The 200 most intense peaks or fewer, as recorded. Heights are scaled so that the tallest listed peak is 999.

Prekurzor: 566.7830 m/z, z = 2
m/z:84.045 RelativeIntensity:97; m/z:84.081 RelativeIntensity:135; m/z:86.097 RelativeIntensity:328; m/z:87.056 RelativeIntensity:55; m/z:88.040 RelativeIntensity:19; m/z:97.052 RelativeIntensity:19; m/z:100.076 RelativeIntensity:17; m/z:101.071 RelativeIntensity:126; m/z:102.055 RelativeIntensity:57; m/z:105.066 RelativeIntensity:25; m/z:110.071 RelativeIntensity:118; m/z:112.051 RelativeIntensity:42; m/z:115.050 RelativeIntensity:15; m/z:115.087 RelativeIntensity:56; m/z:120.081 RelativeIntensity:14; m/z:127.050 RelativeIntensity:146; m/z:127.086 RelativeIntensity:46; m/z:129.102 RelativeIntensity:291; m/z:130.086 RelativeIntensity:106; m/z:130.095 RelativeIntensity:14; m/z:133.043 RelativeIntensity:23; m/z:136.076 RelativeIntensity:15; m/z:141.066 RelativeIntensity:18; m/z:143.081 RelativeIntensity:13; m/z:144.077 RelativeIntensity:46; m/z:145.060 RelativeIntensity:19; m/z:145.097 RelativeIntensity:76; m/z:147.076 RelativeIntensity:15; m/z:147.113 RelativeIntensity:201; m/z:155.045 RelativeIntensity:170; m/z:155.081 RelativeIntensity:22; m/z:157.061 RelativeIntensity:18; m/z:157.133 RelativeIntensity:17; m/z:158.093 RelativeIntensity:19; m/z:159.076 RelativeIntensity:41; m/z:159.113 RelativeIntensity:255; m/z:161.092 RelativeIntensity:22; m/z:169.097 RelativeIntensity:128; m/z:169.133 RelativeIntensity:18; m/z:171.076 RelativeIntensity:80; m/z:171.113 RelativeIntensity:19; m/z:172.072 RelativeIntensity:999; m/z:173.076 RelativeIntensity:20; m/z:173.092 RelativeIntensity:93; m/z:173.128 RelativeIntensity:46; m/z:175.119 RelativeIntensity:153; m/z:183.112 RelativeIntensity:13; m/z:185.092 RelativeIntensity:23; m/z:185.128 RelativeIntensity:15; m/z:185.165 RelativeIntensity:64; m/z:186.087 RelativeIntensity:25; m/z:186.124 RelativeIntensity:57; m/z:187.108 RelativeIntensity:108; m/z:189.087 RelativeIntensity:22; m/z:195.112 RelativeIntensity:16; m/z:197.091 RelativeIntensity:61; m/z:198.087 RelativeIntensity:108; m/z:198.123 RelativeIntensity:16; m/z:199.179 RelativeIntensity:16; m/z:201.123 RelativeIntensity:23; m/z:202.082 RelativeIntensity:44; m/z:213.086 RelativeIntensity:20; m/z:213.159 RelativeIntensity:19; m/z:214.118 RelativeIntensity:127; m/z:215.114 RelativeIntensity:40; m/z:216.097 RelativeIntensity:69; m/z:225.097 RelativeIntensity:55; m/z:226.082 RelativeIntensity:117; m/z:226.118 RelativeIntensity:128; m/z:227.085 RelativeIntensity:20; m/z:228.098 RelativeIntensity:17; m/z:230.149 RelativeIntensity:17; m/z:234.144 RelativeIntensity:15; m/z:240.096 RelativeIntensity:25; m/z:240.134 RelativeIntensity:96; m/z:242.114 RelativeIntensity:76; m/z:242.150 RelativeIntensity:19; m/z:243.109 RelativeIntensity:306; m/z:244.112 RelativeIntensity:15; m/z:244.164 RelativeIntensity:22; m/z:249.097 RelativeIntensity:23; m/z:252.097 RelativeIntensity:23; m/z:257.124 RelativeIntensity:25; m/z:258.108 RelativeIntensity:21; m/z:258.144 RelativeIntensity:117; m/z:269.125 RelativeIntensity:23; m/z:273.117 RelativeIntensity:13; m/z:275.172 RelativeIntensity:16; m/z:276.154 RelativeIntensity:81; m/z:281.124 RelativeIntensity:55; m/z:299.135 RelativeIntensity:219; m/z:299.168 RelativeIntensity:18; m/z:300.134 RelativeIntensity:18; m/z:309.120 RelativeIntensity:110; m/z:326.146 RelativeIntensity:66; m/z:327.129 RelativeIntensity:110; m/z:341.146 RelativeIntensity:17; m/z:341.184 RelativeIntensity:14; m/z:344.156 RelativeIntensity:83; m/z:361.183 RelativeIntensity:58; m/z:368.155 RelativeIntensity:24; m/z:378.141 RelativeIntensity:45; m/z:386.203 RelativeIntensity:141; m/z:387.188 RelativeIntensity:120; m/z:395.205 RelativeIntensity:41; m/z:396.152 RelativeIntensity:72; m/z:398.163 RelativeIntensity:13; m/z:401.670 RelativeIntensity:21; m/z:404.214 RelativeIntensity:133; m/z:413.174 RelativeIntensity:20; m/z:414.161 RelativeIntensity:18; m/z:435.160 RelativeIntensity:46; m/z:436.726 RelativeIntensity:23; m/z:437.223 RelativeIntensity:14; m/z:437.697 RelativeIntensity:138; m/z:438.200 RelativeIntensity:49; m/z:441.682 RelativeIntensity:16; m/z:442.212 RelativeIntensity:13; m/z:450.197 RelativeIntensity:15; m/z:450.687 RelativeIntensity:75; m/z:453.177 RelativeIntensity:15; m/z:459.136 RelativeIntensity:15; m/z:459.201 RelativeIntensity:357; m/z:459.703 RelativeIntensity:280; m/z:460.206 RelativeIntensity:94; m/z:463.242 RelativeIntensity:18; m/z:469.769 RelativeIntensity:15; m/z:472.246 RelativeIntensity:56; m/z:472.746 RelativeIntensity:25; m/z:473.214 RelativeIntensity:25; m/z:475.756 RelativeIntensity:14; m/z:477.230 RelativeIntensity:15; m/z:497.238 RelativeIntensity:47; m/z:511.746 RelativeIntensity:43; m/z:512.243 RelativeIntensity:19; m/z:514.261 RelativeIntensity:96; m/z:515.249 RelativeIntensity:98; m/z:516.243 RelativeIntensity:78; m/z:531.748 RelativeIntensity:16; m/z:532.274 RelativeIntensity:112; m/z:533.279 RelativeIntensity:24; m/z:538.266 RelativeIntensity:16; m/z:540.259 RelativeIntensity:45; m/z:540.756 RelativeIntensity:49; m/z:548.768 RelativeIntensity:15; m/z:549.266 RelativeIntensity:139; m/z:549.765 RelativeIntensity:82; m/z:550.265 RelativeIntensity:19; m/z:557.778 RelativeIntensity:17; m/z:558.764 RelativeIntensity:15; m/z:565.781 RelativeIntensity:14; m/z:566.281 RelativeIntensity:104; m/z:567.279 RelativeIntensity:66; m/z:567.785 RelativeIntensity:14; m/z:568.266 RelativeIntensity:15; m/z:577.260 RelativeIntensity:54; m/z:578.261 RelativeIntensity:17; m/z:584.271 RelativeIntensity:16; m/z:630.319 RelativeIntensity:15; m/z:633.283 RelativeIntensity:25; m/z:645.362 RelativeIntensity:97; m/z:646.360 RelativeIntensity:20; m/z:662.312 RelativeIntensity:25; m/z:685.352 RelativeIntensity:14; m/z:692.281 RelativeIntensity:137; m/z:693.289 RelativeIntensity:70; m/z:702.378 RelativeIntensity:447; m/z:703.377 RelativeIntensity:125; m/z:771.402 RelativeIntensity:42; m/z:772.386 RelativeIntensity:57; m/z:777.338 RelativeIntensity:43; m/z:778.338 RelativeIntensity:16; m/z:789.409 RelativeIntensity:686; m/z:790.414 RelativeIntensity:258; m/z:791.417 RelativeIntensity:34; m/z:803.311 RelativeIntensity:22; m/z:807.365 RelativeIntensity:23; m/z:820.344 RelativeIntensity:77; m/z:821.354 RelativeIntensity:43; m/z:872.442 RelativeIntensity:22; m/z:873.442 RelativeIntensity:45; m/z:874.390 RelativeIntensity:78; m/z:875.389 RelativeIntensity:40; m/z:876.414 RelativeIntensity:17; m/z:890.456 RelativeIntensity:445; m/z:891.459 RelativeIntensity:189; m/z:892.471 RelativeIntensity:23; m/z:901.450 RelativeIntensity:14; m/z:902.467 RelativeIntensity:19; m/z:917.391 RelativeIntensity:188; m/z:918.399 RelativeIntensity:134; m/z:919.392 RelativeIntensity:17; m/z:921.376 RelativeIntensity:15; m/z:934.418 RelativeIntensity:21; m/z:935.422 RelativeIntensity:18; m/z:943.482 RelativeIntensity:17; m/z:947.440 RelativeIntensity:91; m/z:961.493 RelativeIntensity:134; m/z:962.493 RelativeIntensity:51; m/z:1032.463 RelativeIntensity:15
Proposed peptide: GNATSGLQQEK
Certainty: very high, 99%
Mods: none; Monoisotopic mass: 1131.5520 Da; Precursor mass error: -0.5 ppm; Observed mass: 1131.551 Da; Residues the ladder does not order: G1-N2
Ions assigned:
| m/z | ion |
|---|---|
| 84.045 | E-H2O immonium |
| 84.081 | K-NH3 immonium |
| 86.097 | L/I immonium |
| 87.056 | N immonium |
| 101.071 | Q immonium |
| 102.055 | E immonium |
| 127.050 | int SG-H2O |
| 129.102 | y1-H2O |
| 130.086 | y1-NH3 |
| 144.077 | a2 |
| 145.060 | int SG |
| 145.097 | int AT-CO |
| 147.113 | y1 |
| 155.045 | b2-NH3 |
| 155.081 | int AT-H2O |
| 158.093 | int NA-CO |
| 161.092 | int TS-CO |
| 171.076 | int TS-H2O |
| 171.113 | int GL |
| 172.072 | b2 |
| 173.076 | b2 M+1 |
| 173.092 | int AT |
| 186.087 | int NA |
| 189.087 | int TS |
| 215.114 | a3 |
| 225.097 | b3-H2O |
| 226.082 | b3-NH3 |
| 227.085 | b3-NH3 M+1 |
| 240.096 | int QE-H2O |
| 242.150 | int LQ |
| 243.109 | b3 |
| 244.112 | b3 M+1 |
| 257.124 | int QQ |
| 258.108 | int QE |
| 258.144 | y2-H2O |
| 276.154 | y2 |
| 326.146 | b4-H2O |
| 327.129 | b4-NH3 |
| 344.156 | b4 |
| 386.203 | y3-H2O |
| 387.188 | y3-NH3 |
| 395.205 | y7^2 |
| 404.214 | y3 |
| 413.174 | b5-H2O |
| 414.161 | b5-NH3 |
| 436.726 | y8-H2O^2 |
| 437.223 | y8-H2O^2 M+1 |
| 472.246 | y9-H2O^2 |
| 472.746 | y9-H2O^2 M+1 |
| 514.261 | y4-H2O |
| 515.249 | y4-NH3 |
| 532.274 | y4 |
| 533.279 | y4 M+1 |
| 557.778 | precursor-H2O^2 |
| 584.271 | b7-NH3 |
| 645.362 | y5 |
| 646.360 | y5 M+1 |
| 685.352 | y6-NH3 |
| 702.378 | y6 |
| 703.377 | y6 M+1 |
| 771.402 | y7-H2O |
| 772.386 | y7-NH3 |
| 789.409 | y7 |
| 790.414 | y7 M+1 |
| 791.417 | y7 M+2 |
| 872.442 | y8-H2O |
| 890.456 | y8 |
| 891.459 | y8 M+1 |
| 943.482 | y9-H2O |
| 961.493 | y9 |
| 962.493 | y9 M+1 |

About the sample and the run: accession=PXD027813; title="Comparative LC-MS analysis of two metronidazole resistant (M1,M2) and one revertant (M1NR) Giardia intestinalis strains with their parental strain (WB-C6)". The sample was prepared from Giardia lamblia ATCC 50803. Sample details: material: trophozoite cells; medium: TYI-S-33; strain: WB-C6; genotype: parental, metronidazole sensitive. Peptides were produced with trypsin as the protease. Mass spectrometer: Q Exactive Plus. Fragmentation method: HCD.